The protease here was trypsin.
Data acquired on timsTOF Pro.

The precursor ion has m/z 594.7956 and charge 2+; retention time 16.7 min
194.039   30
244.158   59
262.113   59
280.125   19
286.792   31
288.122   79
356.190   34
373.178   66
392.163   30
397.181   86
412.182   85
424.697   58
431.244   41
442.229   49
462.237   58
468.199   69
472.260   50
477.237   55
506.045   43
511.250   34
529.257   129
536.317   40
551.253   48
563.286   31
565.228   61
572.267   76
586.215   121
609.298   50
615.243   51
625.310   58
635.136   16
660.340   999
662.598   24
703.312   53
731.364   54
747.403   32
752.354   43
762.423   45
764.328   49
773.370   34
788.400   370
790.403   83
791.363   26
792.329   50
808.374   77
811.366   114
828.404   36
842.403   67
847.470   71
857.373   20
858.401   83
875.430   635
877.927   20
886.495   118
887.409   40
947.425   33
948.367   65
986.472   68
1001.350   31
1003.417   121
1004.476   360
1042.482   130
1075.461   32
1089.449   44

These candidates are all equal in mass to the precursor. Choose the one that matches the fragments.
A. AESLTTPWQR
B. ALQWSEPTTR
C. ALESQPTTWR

C
Matches among the b and y ions: 2 for A, 1 for B and 8 for C.

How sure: 99%
Peak annotations: 462.237 y3 | 511.250 b5-H2O | 529.257 b5 | 563.286 y4 | 660.340 y5 | 788.400 y6 | 828.404 b8 | 858.401 y7-NH3 | 875.430 y7 | 986.472 y8-H2O | 1004.476 y8